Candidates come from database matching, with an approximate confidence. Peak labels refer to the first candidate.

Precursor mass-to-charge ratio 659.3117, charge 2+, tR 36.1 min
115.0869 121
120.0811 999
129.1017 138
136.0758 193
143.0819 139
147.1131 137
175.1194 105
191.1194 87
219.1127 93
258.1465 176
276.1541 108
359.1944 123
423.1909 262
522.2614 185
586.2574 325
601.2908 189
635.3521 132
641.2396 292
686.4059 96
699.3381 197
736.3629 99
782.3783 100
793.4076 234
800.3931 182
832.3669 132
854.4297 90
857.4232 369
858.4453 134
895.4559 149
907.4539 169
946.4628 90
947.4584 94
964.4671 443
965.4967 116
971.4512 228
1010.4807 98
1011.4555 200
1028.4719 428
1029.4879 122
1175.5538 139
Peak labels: 147.1131 = y1, 276.1541 = y2, 423.1909 = y3, 586.2574 = y4, 699.3381 = y5, 800.3931 = y6, 971.4512 = y8, 1028.4719 = y9, 1175.5538 = y10, 143.0819 = b2, 129.1017 = y1-H2O, 258.1465 = y2-H2O, 359.1944 = y3-CH4SO, 782.3783 = y6-H2O, 793.4076 = y7-CH4SO, 907.4539 = y8-CH4SO, 1011.4555 = y9-NH3, 115.0869 = a2, 191.1194 = AF-CO internal, 219.1127 = AF internal, 120.0811 = immonium F, 136.0758 = immonium Y
Leading candidate: AAFGNGTLYM(ox)EK
ID confidence: high
Mods: oxidation on M10; Precursor mass error: +1.3 ppm

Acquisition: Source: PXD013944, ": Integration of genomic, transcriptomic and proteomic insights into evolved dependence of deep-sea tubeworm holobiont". The sample: organism: Paraescarpia echinospica with endosymbiont; material: trophosome; setting: deep-sea cold seep. Proteins were proteolysed with trypsin. Source instrument: LTQ Orbitrap.